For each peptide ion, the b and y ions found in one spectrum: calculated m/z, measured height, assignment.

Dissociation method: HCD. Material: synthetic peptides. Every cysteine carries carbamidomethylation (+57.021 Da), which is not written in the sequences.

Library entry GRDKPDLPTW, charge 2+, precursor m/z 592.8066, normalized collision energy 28
(205.0972, 150) <y1>
(214.1299, 30) <b2>
(306.1448, 150) <y2>
(329.1568, 50) <b3>
(335.1694, 20) <b6^2>
(391.7114, 110) <b7^2>
(403.1976, 800) <y3>
(440.2378, 220) <b8^2>
(457.2518, 130) <b4>
(490.7616, 520) <b9^2>
(516.2817, 110) <y4>
(554.3045, 20) <b5>
(669.3315, 520) <b6>
(728.3614, 70) <y6>
(782.4155, 1000) <b7>
(856.4564, 30) <y7>
(879.4683, 20) <b8>
(971.4833, 20) <y8>
(980.5160, 80) <b9>

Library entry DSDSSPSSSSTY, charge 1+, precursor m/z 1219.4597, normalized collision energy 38
(182.0812, 240) <y1>
(203.0663, 1000) <b2>
(283.1288, 480) <y2>
(318.0932, 550) <b3>
(370.1609, 90) <y3>
(405.1252, 340) <b4>
(457.1929, 40) <y4>
(492.1573, 200) <b5>
(544.2249, 30) <y5>
(589.2100, 100) <b6>
(631.2570, 40) <y6>
(676.2421, 80) <b7>
(728.3098, 480) <y7>
(763.2740, 40) <b8>

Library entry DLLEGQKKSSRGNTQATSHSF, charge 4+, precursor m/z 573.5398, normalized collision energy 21
(166.0863, 23) <y1>
(229.1183, 193) <b2>
(253.1183, 45) <y2>
(342.2024, 34) <b3>
(548.2885, 57) <b15^3>
(571.9675, 23) <b16^3>
(578.2569, 23) <y5>
(607.6381, 102) <y17^3>
(649.2940, 34) <y6>
(650.6523, 341) <y18^3>
(680.3470, 57) <b19^3>
(688.3470, 1000) <y19^3>
(690.3185, 34) <y13^2>
(709.3577, 11) <b20^3>

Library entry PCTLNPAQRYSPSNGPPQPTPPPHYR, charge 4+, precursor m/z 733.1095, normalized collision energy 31
(175.1190, 50) <y1>
(238.1242, 20) <y3^2>
(258.0907, 190) <b2>
(286.6506, 40) <y4^2>
(335.1770, 160) <y5^2>
(338.1823, 30) <y2>
(359.1384, 150) <b3>
(383.7034, 700) <y6^2>
(434.2272, 10) <y7^2>
(472.2224, 90) <b4>
(475.2412, 20) <y3>
(482.7536, 50) <y8^2>
(519.7611, 30) <b9^2>
(572.2939, 170) <y4>
(586.2654, 280) <b5>
(601.2928, 50) <b10^2>
(643.8356, 150) <y11^2>
(644.8088, 220) <b11^2>
(669.3467, 260) <y5>
(672.3464, 10) <y12^2>
(683.3414, 30) <y18^3>
(693.3351, 30) <b12^2>
(729.3679, 20) <y13^2>
(736.8512, 80) <b13^2>
(754.3552, 20) <b7>
(766.3995, 1000) <y6>
(793.8726, 80) <b14^2>
(821.4102, 10) <y15^2>
(822.3834, 460) <b15^2>
(864.9263, 10) <y16^2>
(867.4471, 90) <y7>
(870.9097, 30) <b16^2>
(882.4138, 20) <b8>
(919.4362, 30) <b17^2>
(964.4999, 980) <y8>
(983.4655, 90) <b18^2>
(1038.5149, 30) <b9>
(1092.5585, 40) <y9>
(1172.5828, 80) <y21^2>
(1189.6113, 170) <y10>
(1201.5782, 30) <b10>
(1288.6102, 90) <b11>
(1586.7380, 10) <b14>
(1643.7595, 20) <b15>

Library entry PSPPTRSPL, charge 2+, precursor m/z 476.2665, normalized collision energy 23
(185.0921, 70) <b2>
(384.2242, 1000) <y7^2>
(427.7402, 40) <y8^2>
(670.3882, 60) <y6>
(767.4410, 120) <y7>
(854.4730, 30) <y8>

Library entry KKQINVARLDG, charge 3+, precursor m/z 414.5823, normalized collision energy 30
(129.1022, 90) <b2^2>
(191.0663, 40) <y2>
(257.1972, 20) <b2>
(304.1503, 20) <y3>
(306.6950, 20) <b5^2>
(315.6821, 30) <y6^2>
(356.2292, 10) <b6^2>
(385.2558, 40) <b3>
(460.2514, 150) <y4>
(469.7983, 10) <b8^2>
(498.3398, 60) <b4>
(531.2885, 1000) <y5>
(557.3224, 80) <y10^2>
(583.8538, 10) <b10^2>
(612.3828, 50) <b5>
(630.3569, 420) <y6>
(744.3999, 140) <y7>
(857.4839, 20) <y8>

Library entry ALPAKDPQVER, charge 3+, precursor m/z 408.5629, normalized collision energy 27
(175.1190, 62) <y1>
(185.1284, 229) <b2>
(304.1616, 83) <y2>
(314.6743, 229) <y5^2>
(403.2299, 188) <y3>
(436.2352, 271) <y7^2>
(471.7538, 375) <y8^2>
(520.2802, 1000) <y9^2>
(531.2885, 42) <y4>
(628.3413, 625) <y5>
(743.3682, 208) <y6>
(871.4632, 83) <y7>
(942.5003, 62) <y8>

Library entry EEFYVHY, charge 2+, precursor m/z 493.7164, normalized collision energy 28
(182.0812, 300) <y1>
(259.0925, 200) <b2>
(291.1396, 40) <y4^2>
(319.1401, 1000) <y2>
(364.6738, 360) <y5^2>
(406.1609, 20) <b3>
(418.2085, 760) <y3>
(581.2719, 970) <y4>
(728.3402, 760) <y5>
(857.3828, 60) <y6>

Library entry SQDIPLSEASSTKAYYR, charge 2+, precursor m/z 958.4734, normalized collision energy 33
(175.1190, 60) <y1>
(216.0979, 320) <b2>
(331.1248, 1000) <b3>
(338.1823, 30) <y2>
(444.2089, 40) <b4>
(501.2456, 50) <y3>
(523.7669, 20) <y9^2>
(541.2617, 20) <b5>
(572.2827, 70) <y4>
(588.2882, 20) <y10^2>
(631.8042, 100) <y11^2>
(688.3463, 30) <y12^2>
(700.3777, 30) <y5>
(736.8726, 260) <y13^2>
(793.4147, 20) <y14^2>
(801.4254, 30) <y6>
(888.4574, 70) <y7>
(975.4894, 140) <y8>
(1046.5265, 180) <y9>
(1175.5691, 110) <y10>
(1262.6012, 250) <y11>
(1375.6852, 80) <y12>
(1472.7380, 880) <y13>
(1585.8220, 30) <y14>
(1700.8490, 30) <y15>

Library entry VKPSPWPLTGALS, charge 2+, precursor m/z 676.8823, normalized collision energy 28
(106.0499, 80) <y1>
(219.1339, 610) <y2>
(228.1707, 620) <b2>
(290.1711, 20) <y3>
(347.1925, 50) <y4>
(396.7238, 30) <b7^2>
(412.2554, 60) <b4>
(448.2402, 80) <y5>
(503.7896, 30) <b9^2>
(509.3082, 30) <b5>
(532.3004, 210) <b10^2>
(561.3243, 30) <y6>
(567.8190, 490) <b11^2>
(624.3610, 240) <b12^2>
(627.3481, 20) <y12^2>
(658.3770, 400) <y7>
(695.3875, 210) <b6>
(844.4564, 20) <y8>
(905.5244, 120) <b8>
(941.5091, 70) <y9>
(1006.5720, 170) <b9>
(1028.5411, 20) <y10>
(1063.5935, 150) <b10>
(1125.5939, 470) <y11>
(1134.6306, 1000) <b11>
(1247.7147, 50) <b12>
(1253.6888, 10) <y12>

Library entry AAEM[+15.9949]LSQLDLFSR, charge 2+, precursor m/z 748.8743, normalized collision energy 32
(143.0815, 200) <b2>
(175.1190, 90) <y1>
(262.1510, 200) <y2>
(272.1241, 290) <b3>
(409.2194, 240) <y3>
(419.1595, 270) <b4>
(522.3035, 360) <y4>
(532.2436, 70) <b5>
(613.3159, 20) <y10^2>
(619.2756, 30) <b6>
(637.3304, 370) <y5>
(747.3342, 20) <b7>
(750.4145, 370) <y6>
(878.4730, 350) <y7>
(965.5051, 1000) <y8>
(1078.5891, 430) <y9>
(1225.6245, 60) <y10>
(1354.6671, 20) <y11>

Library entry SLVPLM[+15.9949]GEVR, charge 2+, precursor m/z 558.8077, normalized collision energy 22
(201.1234, 340) <b2>
(274.1874, 10) <y2>
(300.1918, 250) <b3>
(409.2155, 1000) <y7^2>
(458.7497, 260) <y8^2>
(460.2514, 10) <y4>
(607.2868, 10) <y5>
(817.4236, 610) <y7>
(916.4921, 40) <y8>